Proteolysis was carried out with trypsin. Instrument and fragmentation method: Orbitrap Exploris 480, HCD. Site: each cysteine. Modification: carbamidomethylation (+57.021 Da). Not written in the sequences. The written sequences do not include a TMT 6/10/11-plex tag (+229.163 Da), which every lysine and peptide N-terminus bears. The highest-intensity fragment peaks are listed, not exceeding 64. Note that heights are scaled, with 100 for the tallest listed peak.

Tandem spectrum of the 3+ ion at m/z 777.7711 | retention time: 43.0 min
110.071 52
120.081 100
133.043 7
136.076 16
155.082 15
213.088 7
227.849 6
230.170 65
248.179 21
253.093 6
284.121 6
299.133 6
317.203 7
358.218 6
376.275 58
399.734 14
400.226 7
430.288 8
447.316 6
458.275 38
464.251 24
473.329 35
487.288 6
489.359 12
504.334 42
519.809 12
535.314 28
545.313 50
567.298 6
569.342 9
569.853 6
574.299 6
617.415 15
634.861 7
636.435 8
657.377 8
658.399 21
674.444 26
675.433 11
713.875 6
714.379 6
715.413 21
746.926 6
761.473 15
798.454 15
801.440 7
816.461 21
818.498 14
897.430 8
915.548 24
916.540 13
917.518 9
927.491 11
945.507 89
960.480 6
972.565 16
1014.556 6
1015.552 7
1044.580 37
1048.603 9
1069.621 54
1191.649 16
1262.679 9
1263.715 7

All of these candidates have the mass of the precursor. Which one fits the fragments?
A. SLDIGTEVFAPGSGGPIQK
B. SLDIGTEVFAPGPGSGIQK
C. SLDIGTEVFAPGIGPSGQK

Candidate B: SLDIGTEVFAPGPGSGIQK. How many b and y ions match? 18 for A, 21 for B and 17 for C.

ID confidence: 0.99
Peaks accounted for: 120.081 -> imm. F, 945.507 -> b7, 230.170 -> whole tag, 376.275 -> y1, 1069.621 -> y9, 545.313 -> b3, 504.334 -> y2, 458.275 -> y7^2, 1044.580 -> b8, 535.314 -> y9^2, 674.444 -> y4, 915.548 -> y7, 715.413 -> b5, 658.399 -> b4, 816.461 -> b6, 1191.649 -> b9, 972.565 -> y8, 798.454 -> b6-H2O, 761.473 -> y5, 617.415 -> y3, 155.082 -> int(PG), 818.498 -> y6, 927.491 -> b7-H2O, 917.518 -> a7, 1262.679 -> b10, 430.288 -> b2, 317.203 -> b1, 299.133 -> int(GPGS)